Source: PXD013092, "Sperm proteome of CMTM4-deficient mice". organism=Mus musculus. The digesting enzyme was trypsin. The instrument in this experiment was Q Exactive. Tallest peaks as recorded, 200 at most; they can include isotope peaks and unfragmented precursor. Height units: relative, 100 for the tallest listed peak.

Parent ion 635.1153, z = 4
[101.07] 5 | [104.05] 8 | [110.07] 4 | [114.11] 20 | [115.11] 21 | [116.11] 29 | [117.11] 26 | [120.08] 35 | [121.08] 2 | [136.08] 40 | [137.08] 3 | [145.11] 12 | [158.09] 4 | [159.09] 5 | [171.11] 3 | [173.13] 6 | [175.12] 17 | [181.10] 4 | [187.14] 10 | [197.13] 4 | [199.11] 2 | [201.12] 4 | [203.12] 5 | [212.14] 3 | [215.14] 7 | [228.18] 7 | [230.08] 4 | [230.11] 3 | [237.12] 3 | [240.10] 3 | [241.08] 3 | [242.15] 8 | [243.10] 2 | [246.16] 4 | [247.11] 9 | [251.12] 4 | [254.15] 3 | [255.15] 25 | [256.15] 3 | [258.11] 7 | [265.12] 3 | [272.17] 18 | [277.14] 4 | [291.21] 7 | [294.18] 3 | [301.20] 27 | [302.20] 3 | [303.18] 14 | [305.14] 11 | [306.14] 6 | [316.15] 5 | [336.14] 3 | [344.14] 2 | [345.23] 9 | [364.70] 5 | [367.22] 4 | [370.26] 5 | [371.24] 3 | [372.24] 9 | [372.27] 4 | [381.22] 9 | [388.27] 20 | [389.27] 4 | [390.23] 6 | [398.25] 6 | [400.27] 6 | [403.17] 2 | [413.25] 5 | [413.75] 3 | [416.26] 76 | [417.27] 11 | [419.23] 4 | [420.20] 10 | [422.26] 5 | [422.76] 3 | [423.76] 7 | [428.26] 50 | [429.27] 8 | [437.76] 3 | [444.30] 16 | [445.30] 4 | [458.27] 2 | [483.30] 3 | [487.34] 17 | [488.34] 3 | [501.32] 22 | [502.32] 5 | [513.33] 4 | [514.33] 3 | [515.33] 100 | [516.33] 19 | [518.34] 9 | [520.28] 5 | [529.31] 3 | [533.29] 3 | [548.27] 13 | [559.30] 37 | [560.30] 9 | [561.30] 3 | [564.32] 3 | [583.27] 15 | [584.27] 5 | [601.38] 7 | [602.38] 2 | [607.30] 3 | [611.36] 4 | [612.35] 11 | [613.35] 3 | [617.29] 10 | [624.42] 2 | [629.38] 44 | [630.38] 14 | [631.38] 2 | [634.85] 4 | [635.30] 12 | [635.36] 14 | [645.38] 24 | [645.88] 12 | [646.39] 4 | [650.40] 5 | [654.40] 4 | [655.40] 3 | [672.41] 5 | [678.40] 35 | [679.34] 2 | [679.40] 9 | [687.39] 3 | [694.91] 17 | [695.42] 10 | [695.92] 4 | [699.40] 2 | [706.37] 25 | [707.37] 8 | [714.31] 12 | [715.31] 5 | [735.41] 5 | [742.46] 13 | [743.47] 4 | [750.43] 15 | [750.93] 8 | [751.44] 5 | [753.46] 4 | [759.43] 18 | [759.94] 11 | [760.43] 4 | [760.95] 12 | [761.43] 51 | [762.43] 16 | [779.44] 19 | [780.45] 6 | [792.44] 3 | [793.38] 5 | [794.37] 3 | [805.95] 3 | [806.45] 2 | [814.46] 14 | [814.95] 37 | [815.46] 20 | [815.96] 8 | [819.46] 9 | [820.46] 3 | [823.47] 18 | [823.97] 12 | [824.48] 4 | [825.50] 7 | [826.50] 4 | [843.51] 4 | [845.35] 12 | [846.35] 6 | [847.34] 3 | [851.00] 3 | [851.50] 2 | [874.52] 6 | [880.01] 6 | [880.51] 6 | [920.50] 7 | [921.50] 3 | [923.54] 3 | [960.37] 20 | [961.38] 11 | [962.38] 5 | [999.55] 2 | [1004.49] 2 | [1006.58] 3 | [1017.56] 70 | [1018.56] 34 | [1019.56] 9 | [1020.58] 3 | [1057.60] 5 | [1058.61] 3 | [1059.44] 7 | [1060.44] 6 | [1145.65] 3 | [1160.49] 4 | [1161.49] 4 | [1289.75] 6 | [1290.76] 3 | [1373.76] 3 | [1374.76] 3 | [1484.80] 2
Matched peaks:
| m/z | ion |
|---|---|
| 101.07 | immonium Q |
| 104.05 | immonium M |
| 114.11 | tag reporter |
| 115.11 | tag reporter |
| 116.11 | tag reporter |
| 117.11 | tag reporter |
| 120.08 | immonium F |
| 121.08 | immonium F 13C |
| 136.08 | immonium Y |
| 137.08 | immonium Y 13C |
| 145.11 | cleaved tag |
| 158.09 | y1-NH3 |
| 171.11 | int(PT-CO) |
| 175.12 | y1 |
| 181.10 | int(PT-H2O) |
| 187.14 | int(TL-CO) |
| 197.13 | int(VP) |
| 199.11 | int(PT) |
| 215.14 | int(TL) |
| 230.11 | int(QE-CO) |
| 237.12 | int(YT-CO) |
| 240.10 | int(QE-H2O) |
| 242.15 | int(LQ) |
| 247.11 | int(YT-H2O) |
| 254.15 | int(GVP) |
| 255.15 | y2-NH3 |
| 256.15 | y2-NH3 13C |
| 258.11 | int(QE) |
| 265.12 | int(YT) |
| 272.17 | y2 |
| 303.18 | b2 |
| 336.14 | int(FMG) |
| 370.26 | int(K[iTRAQ4plex]P) |
| 371.24 | y3 |
| 372.27 | int(VK[iTRAQ4plex]) |
| 388.27 | a3 |
| 389.27 | a3 13C |
| 398.25 | b3-H2O |
| 416.26 | b3 |
| 417.27 | b3 13C |
| 428.26 | y4 |
| 429.27 | y4 13C |
| 483.30 | int(EVK[iTRAQ4plex]-H2O) |
| 487.34 | a4 |
| 488.34 | a4 13C |
| 501.32 | int(EVK[iTRAQ4plex]) |
| 502.32 | int(EVK[iTRAQ4plex]) 13C |
| 515.33 | b4 |
| 516.33 | b4 13C |
| 559.30 | y5 |
| 560.30 | y5 13C |
| 561.30 | y5 13C2 |
| 629.38 | int(QEVK[iTRAQ4plex]) |
| 630.38 | int(QEVK[iTRAQ4plex]) 13C |
| 631.38 | int(QEVK[iTRAQ4plex]) 13C2 |
| 645.38 | y10++ |
| 645.88 | y10++ 13C |
| 646.39 | y10++ 13C2 |
| 650.40 | a5 |
| 678.40 | b5 |
| 679.40 | b5 13C |
| 694.91 | y11++ |
| 695.42 | y11++ 13C |
| 695.92 | y11++ 13C2 |
| 706.37 | y6 |
| 707.37 | y6 13C |
| 750.43 | y12-H2O++ |
| 750.93 | y12-H2O++ 13C |
| 751.44 | y12-H2O++ 13C2 |
| 759.43 | y12++ |
| 759.94 | y12++ 13C |
| 760.43 | y12++ 13C2 |
| 760.95 | b11++ |
| 761.43 | b6-H2O |
| 762.43 | b6-H2O 13C |
| 779.44 | b6 |
| 780.45 | b6 13C |
| 814.46 | y13-H2O++ |
| 814.95 | y13-NH3++ |
| 815.46 | y13-NH3++ 13C |
| 815.96 | y13-NH3++ 13C2 |
| 819.46 | y7 |
| 820.46 | y7 13C |
| 823.47 | y13++ |
| 823.97 | y13++ 13C |
| 851.00 | b13-H2O++ |
| 851.50 | b13-H2O++ 13C |
| 874.52 | b7-H2O |
| 880.01 | y14++ |
| 880.51 | y14++ 13C |
| 920.50 | y8 |
| 921.50 | y8 13C |
| 999.55 | y9-H2O |
| 1017.56 | y9 |
| 1018.56 | y9 13C |
| 1019.56 | y9 13C2 |
| 1020.58 | b8 |
| 1289.75 | y10 |
| 1290.76 | y10 13C |
Likeliest peptide: [iTRAQ4plex]-GTLVYTLQEVK[iTRAQ4plex]PTLFMGVPR - confident
Precursor mass error: -0.4 ppm
Bond coverage: 18 of 19
Source protein: Long-chain-fatty-acid--CoA ligase ACSBG2 (Acsbg2, Q2XU92)
Residues: 303-322
Species: Mus musculus
Precursor neutral mass: 2536.432 Da
Order not shown by the fragments: G1-T2